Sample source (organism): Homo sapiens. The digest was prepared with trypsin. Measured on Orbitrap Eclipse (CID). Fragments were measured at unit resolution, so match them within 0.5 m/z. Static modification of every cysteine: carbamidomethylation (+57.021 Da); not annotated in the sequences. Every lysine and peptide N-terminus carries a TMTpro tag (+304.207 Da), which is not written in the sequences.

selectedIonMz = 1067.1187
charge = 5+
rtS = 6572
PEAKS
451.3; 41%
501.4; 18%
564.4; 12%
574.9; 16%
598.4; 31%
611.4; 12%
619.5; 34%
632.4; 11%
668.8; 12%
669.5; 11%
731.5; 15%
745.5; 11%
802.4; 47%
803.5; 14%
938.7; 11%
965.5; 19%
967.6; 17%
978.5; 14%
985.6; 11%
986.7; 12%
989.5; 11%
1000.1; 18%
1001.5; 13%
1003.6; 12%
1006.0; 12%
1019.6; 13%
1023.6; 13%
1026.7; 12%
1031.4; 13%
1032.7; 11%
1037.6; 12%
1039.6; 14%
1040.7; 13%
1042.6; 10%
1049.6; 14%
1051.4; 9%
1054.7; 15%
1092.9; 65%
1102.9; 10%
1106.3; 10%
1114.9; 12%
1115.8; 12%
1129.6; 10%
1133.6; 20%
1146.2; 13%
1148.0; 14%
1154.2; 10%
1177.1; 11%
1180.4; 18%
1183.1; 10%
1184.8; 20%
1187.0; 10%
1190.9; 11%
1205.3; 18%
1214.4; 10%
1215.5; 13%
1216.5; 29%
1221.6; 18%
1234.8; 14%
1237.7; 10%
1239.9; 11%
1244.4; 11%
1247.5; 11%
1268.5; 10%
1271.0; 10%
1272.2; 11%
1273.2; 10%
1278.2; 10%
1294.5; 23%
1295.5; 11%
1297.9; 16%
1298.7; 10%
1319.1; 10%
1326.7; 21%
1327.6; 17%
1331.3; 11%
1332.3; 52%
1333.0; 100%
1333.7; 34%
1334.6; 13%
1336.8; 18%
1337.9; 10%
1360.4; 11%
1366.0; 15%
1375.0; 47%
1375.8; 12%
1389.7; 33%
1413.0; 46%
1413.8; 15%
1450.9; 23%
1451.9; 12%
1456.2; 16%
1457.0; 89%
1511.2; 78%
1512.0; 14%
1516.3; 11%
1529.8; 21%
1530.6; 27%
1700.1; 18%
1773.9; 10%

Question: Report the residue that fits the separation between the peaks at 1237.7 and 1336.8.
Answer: The distance between the peaks is 99.1, which fits the residue mass of valine (V), 99.1.

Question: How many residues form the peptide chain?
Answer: 37 residues long.

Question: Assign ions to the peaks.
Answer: y1 (451.3) | y2 (598.4) | y3 (745.5) | y4 (802.4) | y5 (965.5) | y27^3 (1333.0) | y29^3 (1389.7) | b3 (632.4) | b4 (731.5) | b7 (1019.6) | b9 (1237.7) | b9^2 (619.5) | b10 (1336.8) | b17^2 (1244.4) | b30^3 (1375.0) | b31^3 (1413.0) | b33^3 (1511.2) | b7-18 (1001.5) | y19^2 or y28^3 (1366.0) | y4 iso1 (803.5) | b10 iso1 (1337.9)

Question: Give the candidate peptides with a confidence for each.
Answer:
#1 VLDVSNSFAVPFDEDDKDDSVWFLDHDYLENMYGM(ox)FK [98%]

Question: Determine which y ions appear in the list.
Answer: y1, y2, y3, y4, y5, y27 and y29.

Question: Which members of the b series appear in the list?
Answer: b3, b4, b7, b9, b10, b17, b30, b31 and b33.

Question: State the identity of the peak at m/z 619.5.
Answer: m/z 619.5, ion b9^2, the first 9 residues (VLDVSNSFA), charge 2+.